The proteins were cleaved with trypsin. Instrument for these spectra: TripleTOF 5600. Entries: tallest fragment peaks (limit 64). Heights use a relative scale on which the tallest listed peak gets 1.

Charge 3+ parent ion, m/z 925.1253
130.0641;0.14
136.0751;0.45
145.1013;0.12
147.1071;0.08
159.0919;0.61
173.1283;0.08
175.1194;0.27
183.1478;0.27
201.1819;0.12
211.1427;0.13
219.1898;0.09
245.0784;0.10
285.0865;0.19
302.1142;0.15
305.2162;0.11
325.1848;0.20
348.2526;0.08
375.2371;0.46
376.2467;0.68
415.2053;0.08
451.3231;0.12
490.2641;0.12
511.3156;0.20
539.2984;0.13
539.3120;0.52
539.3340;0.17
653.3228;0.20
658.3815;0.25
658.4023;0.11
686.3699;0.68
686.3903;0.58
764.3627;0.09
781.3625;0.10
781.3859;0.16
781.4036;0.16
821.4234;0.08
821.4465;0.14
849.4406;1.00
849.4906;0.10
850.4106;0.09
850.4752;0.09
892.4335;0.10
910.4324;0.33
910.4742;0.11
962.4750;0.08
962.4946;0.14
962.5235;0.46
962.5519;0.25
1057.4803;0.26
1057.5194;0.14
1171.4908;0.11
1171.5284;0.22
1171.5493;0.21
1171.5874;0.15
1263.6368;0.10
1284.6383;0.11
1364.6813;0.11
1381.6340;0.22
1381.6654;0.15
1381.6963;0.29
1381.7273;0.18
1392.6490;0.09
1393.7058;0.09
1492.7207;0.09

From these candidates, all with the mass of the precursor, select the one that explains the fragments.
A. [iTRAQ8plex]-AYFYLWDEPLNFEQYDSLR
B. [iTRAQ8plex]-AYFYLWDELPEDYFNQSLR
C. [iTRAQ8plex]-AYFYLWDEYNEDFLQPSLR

Candidate A, [iTRAQ8plex]-AYFYLWDEPLNFEQYDSLR.

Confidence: near certain
Assignments:
136.08  imm. Y
159.09  imm. W
175.12  y(1)
183.15  internal PL-CO
211.14  internal PL
245.08  internal DE
302.11  internal WD
325.18  internal PLN
348.25  a(1)
375.24  y(3)
376.25  b(1)
490.26  y(4)
511.32  a(2)
539.31  b(2)
653.32  y(5)
658.38  a(3)
686.39  b(3)
764.36  y(6)-NH3
781.39  y(6)
821.45  a(4)
849.44  b(4)
892.43  y(7)-H2O
910.43  y(7)
962.52  b(5)
1057.48  y(8)
1171.53  y(9)
1263.64  b(7)
1284.64  y(10)
1381.67  y(11)
1492.72  y(12)-H2O